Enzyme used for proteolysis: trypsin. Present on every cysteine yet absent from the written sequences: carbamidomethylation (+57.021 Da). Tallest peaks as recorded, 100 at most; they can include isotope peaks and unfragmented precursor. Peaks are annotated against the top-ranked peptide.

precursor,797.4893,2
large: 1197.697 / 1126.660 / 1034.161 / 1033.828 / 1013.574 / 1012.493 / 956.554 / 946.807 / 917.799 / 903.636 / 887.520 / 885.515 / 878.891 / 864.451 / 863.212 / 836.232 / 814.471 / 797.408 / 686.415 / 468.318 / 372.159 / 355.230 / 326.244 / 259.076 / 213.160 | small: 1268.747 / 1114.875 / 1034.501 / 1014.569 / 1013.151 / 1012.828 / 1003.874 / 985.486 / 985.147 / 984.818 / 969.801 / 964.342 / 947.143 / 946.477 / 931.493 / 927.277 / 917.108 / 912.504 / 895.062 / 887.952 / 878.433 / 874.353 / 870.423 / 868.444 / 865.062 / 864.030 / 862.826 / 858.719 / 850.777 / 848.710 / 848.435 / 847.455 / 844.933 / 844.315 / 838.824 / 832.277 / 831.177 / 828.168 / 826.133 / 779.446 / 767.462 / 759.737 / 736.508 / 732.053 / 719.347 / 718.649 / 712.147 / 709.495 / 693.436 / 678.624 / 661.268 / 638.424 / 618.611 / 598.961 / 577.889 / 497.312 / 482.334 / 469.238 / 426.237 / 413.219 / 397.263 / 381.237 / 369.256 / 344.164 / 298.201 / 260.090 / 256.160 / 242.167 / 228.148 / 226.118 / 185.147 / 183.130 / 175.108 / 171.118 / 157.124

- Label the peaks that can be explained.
  - 213.160: b2
- 326.244: b3
- 468.318: b5
- 638.424: b7
- 686.415: y6
- 814.471: y7
- 885.515: y8
- 956.554: y9
- 1013.574: y10
- 1014.569: y10 13C
- 1126.660: y11
- 1197.697: y12

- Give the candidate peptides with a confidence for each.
  VLLAALGAAQPTLLSR
Estimated confidence: high, 99%